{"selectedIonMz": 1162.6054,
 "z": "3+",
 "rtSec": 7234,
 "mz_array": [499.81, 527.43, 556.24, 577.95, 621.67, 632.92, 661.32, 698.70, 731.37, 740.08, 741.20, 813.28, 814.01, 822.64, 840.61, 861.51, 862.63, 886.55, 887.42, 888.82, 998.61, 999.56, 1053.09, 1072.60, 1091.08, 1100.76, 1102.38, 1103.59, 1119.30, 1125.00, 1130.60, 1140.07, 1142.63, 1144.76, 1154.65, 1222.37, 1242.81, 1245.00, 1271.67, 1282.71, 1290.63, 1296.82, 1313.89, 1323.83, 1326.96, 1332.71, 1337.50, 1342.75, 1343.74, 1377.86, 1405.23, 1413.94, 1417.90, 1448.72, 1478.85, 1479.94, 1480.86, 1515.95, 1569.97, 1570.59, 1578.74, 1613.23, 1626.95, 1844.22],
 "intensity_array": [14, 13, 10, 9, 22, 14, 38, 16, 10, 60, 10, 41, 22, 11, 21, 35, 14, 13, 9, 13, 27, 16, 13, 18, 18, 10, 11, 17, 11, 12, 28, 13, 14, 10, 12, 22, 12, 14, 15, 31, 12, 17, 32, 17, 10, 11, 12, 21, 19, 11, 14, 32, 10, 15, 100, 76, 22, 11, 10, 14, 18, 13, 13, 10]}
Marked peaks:
* 661.32 = y_6+
* 861.51 = y_8+
* 998.61 = y_9+
* 499.81 = y_9++
* 1154.65 = y_11+
* 577.95 = y_11++
* 1282.71 = y_12+
* 1478.85 = y_14+
* 740.08 = y_14++
* 813.28 = y_15++
* 1072.60 = y_20++
* 1323.83 = y_25++
* 1578.74 = y_30++
* 527.43 = b_3+
* 840.61 = b_6+
* 1342.75 = b_11+
* 1053.09 = b_18++
* 1245.00 = b_22++
* 1448.72 = b_26++
* 1613.23 = b_29++
* 862.63 = y_8+ iso1
* 999.56 = y_9+ iso1
* 1343.74 = b_11+ iso1
* 1479.94 = y_14+ iso1
Peptide call: (+229.16)-TPVANQSSNLTATQMSFPVQGVHTVAQTVSR (secure)
Theoretical neutral mass: 3484.7936 Da | Matched intensity: 53% | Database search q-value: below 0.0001 | From protein: AT-rich interactive domain-containing protein 2 (ARID2, Q68CP9) | Species: Homo sapiens | Stretches of unproven order: P2-V3, A4-Q6, S7-T11, A12-S16, G21-V22, T24-V25, Q27-V29, S30-R31

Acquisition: The sample under study is from Homo sapiens. Proximity-labeling proteomics compared the interaction partners of the closely related G protein subunits Gαi1 and Gαi2 to explain why Gαi1 engages targets such as PDZ-RhoGEF more strongly. Labeled proteins were digested on bead, multiplexed with TMT 11-plex and fractionated, so each run mixes all conditions. Digested with trypsin. The spectra come from Orbitrap Fusion, and fragmentation was by CID. Fragment m/z values are accurate only to about 0.5.